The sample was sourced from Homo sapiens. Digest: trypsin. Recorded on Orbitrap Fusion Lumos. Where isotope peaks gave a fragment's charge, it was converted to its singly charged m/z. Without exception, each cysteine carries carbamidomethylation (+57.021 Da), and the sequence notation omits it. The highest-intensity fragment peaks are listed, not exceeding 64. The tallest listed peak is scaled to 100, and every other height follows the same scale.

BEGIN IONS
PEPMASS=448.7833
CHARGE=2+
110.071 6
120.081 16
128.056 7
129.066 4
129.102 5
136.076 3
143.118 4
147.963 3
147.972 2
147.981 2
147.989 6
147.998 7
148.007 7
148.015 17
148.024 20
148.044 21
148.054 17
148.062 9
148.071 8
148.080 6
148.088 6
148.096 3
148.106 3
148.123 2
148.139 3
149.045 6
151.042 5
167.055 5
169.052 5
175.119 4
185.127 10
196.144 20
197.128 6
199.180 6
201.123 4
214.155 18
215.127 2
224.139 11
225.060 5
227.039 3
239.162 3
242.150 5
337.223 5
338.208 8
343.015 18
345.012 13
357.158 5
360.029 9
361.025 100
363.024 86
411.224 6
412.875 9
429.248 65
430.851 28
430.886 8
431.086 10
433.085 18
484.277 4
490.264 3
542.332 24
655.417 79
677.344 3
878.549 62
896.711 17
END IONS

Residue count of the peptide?
Number of residues: 7.

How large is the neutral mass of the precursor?
895.552 Da, found by subtracting 1.00728 from the m/z and multiplying the difference by 2.

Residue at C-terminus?
Arginine (R).

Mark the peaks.
y1 +R[Label:13C(6)15N(4)] at 185.13; y3 +PF at 429.25; y4 +L at 542.33; y5 +L at 655.42; b2 +QI at 242.15; b2-H2O at 224.14; b3-H2O at 337.22; b3-NH3 at 338.21; a2 at 214.16; Imm-F at 120.08

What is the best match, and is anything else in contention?
QILLPFR[Label:13C(6)15N(4)] - 98%

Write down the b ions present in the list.
b2.